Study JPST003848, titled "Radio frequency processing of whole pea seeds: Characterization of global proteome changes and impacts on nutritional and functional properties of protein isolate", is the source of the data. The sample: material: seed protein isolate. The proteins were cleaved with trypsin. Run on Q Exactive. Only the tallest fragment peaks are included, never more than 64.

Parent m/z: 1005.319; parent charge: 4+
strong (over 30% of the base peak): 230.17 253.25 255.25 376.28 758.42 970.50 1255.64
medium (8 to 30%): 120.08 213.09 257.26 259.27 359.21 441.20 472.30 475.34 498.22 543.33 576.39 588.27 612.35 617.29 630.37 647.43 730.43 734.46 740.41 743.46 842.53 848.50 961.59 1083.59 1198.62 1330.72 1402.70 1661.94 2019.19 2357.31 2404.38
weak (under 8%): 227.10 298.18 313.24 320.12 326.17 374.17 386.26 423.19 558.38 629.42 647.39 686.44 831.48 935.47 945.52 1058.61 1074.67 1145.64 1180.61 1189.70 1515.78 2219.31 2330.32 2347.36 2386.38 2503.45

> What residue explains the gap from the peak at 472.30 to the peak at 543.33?
Gap of 71.03 observed, consistent with residue mass 71.04 for alanine (A).

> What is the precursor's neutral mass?
4017.247 Da, which is the difference m/z − 1.00728 multiplied by 4.

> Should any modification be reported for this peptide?
Yes. What should be reported: a TMT 6/10/11-plex tag on the N-terminus, a TMT 6/10/11-plex tag on K19 and a TMT 6/10/11-plex tag on K32.

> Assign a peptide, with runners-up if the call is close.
{"(tmt)-ELASQPDIDGFLVGGASLK(tmt)PEFVDIINSATVK(tmt)": 0.99}

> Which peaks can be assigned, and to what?
immonium F = 120.08 | internal PD = 213.09 | internal PE = 227.10 | intact tag = 230.17 | internal DGF = 320.12 | internal PDI = 326.17 | b1 = 359.21 | internal PEF = 374.17 | y1 = 376.28 | internal PDID = 441.20 | b2 = 472.30 | y2 = 475.34 | internal PDIDG = 498.22 | b3 = 543.33 | y3-H2O = 558.38 | y3 = 576.39 | internal PEFVD = 588.27 | b4-H2O = 612.35 | b4 = 630.37 | y4 = 647.43 | a5 = 730.43 | y5 = 734.46 | b5-H2O = 740.41 | b5 = 758.42 | y6 = 848.50 | y7 = 961.59 | b7 = 970.50 | y8 = 1074.67 | b8 = 1083.59 | b9-H2O = 1180.61 | y9 = 1189.70 | b9 = 1198.62 | b10 = 1255.64 | b11 = 1402.70 | b12 = 1515.78 | y13 = 1661.94 | y14 = 2019.19 | y16 = 2219.31 | y18-NH3 = 2330.32 | y18 = 2347.36 | b19 = 2357.31 | y19-H2O = 2386.38 | y19 = 2404.38 | y20 = 2503.45

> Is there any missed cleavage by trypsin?
There are none.

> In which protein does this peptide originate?
Triose-phosphate isomerase (KIW84_057850, A0A9D5ANH2, Pisum sativum), residues 220 to 251.

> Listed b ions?
b1, b2, b3, b4, b5, b7, b8, b9, b10, b11, b12 and b19.